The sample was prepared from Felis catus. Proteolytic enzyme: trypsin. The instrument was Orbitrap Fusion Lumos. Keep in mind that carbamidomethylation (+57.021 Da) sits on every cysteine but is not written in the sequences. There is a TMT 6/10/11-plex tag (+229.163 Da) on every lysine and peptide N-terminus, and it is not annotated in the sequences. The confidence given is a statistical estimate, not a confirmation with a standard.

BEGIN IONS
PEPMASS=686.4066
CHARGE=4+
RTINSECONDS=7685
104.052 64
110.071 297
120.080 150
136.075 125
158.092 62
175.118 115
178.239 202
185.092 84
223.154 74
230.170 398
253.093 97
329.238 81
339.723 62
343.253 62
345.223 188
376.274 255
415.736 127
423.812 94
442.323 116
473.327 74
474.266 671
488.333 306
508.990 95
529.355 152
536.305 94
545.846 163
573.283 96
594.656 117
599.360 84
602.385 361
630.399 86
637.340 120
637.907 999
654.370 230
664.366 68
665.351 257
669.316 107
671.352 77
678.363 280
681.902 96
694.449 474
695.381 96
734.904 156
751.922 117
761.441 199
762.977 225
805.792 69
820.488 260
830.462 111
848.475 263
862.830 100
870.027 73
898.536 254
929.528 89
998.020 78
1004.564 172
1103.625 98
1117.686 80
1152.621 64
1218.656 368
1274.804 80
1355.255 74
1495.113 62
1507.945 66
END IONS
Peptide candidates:
#1 VISTMSVGVDHLALDEIKK: 99%
Explained intensity: 63%
Bonds covered: 17 of 18
Protein: Glyoxylate and hydroxypyruvate reductase (GRHPR, A0ABI7WNE2)
Residues: 175-193
Neutral mass: 2741.597 Da
Order taken from the database: I17-K18
Explained peaks:
mz,ion
376.274,y1
423.812,y3^2+
488.333,y4^2+
545.846,y5^2+
602.385,y6^2+
1274.804,y7
637.907,y7^2+
694.449,y8^2+
762.977,y9^2+
508.990,y9^3+
820.488,y10^2+
870.027,y11^2+
898.536,y12^2+
599.360,y12^3+
329.238,b1
442.323,b2
529.355,b3
630.399,b4
761.441,b5
848.475,b6
1004.564,b8
1103.625,b9
1218.656,b10
678.363,b11^2+
734.904,b12^2+
830.462,b6-18
929.528,b7-18
681.902,p-18^4+
253.093,DH internal
104.052,M immonium
110.071,H immonium
230.170,whole tag